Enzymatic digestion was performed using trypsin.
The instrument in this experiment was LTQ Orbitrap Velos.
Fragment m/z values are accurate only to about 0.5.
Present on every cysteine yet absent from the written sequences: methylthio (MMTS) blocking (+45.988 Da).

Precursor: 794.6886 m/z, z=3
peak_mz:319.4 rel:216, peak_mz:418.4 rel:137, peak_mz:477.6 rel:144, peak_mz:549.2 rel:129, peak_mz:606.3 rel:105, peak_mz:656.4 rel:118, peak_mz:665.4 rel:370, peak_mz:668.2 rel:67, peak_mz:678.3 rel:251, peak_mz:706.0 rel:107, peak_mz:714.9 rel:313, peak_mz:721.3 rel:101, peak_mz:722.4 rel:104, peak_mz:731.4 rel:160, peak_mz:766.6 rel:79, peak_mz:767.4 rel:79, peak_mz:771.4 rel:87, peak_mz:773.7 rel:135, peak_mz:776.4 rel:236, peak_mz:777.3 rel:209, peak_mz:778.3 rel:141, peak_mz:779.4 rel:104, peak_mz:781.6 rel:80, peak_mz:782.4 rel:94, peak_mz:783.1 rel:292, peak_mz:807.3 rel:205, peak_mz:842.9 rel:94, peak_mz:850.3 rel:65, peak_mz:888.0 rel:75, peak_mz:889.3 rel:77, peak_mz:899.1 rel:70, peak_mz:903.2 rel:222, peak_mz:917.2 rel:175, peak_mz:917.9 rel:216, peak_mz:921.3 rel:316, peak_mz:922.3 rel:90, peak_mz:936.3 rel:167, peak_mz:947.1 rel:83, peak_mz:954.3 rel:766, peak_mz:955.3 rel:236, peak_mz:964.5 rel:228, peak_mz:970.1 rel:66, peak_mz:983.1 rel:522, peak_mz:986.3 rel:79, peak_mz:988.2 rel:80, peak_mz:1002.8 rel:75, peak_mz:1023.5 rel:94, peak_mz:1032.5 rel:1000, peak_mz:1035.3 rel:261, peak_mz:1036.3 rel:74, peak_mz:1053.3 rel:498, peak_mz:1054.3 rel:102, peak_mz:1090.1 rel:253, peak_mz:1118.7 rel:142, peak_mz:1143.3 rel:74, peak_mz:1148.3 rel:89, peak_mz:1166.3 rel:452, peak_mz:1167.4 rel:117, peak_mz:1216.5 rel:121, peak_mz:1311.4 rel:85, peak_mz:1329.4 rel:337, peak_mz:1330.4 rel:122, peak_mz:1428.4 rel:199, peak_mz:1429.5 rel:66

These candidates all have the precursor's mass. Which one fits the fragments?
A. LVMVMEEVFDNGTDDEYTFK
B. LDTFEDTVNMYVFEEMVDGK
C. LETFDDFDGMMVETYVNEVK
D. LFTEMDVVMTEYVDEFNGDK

Choice B (LDTFEDTVNMYVFEEMVDGK).

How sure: secure, 99%
Peak annotations: 477.6: y8^2 | 549.2: y5 | 606.3: b5 | 656.4: b11-18^2 | 665.4: b11^2 | 678.3: y6 | 714.9: b12^2 | 721.3: b6 | 722.4: y12-18^2 | 731.4: y12^2 | 807.3: y7 | 889.3: y15^2 | 903.2: b8-18 | 917.2: b15^2 | 921.3: b8 | 922.3: b8+i | 936.3: y8-18 | 954.3: y8 | 955.3: y8+i | 983.1: b16^2 | 1023.5: b17-18^2 | 1032.5: b17^2 | 1035.3: b9 | 1053.3: y9 | 1054.3: y9+i | 1090.1: b18^2 | 1118.7: b19^2 | 1148.3: b10-18 | 1166.3: b10 | 1167.4: b10+i | 1216.5: y10 | 1311.4: b11-18 | 1329.4: b11 | 1330.4: b11+i | 1428.4: b12 | 1429.5: b12+i